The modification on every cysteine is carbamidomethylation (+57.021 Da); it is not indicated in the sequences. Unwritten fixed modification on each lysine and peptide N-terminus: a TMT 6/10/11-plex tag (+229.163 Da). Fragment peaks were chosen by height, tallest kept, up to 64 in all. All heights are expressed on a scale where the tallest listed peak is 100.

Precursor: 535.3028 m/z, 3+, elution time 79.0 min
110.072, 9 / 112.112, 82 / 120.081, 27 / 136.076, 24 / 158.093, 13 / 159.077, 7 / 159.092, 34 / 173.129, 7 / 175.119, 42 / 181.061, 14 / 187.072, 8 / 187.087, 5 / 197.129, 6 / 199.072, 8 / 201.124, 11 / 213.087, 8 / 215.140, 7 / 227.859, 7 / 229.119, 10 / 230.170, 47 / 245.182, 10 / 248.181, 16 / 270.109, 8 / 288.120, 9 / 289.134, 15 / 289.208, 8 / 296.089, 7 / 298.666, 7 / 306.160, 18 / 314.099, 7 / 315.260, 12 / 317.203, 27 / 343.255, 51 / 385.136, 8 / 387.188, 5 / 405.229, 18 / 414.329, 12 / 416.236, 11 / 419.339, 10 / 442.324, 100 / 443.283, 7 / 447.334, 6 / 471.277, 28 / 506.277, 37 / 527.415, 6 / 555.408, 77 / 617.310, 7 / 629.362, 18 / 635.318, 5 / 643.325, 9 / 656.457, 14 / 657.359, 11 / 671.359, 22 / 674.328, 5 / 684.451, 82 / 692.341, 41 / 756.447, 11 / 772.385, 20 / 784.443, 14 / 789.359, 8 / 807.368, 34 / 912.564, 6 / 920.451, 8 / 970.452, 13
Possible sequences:
* LVLELDGETVMR (high)
Chemical formula: C67[13C]4H123N16[15N]O22S
Calculated monoisotopic mass: 1602.8854 Da
Intensity explained: 59%
Backbone bonds with an ion: 11 of 11
Protein match: Complex I-49kD (ND-49, Q9V4E0)
Protein positions: 102-113
Protein's organism: Drosophila melanogaster
Observed mass: 1602.887 Da
Residues the ladder does not order: none
Annotated peaks:
- 158.093: y1-NH3+
- 159.077: internal-GE-CO
- 173.129: internal-TV-CO
- 175.119: y1+
- 187.072: internal-GE
- 201.124: internal-TV
- 229.119: internal-LD
- 230.170: whole tag
- 270.109: internal-GET-H2O
- 288.120: internal-GET
- 289.134: y2-NH3+
- 306.160: y2+
- 315.260: a1+
- 343.255: b1+
- 387.188: internal-GETV
- 405.229: y3+
- 414.329: a2+
- 442.324: b2+
- 506.277: y4+
- 527.415: a3+
- 555.408: b3+
- 617.310: y5-H2O+
- 635.318: y5+
- 656.457: a4+
- 674.328: y6-H2O+
- 684.451: b4+
- 692.341: y6+
- 789.359: y7-H2O+
- 807.368: y7+
- 912.564: b6+
- 920.451: y8+

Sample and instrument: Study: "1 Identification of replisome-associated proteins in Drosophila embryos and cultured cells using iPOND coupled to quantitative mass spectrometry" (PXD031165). This sample is of Drosophila melanogaster origin. Sample conditions: extract: iPOND streptavidin pull-down of EdU-labelled nascent chromatin; multiplexed conditions: EdU pulse and thymidine chase replicates. Digested with trypsin. Note that fragmentation was by HCD.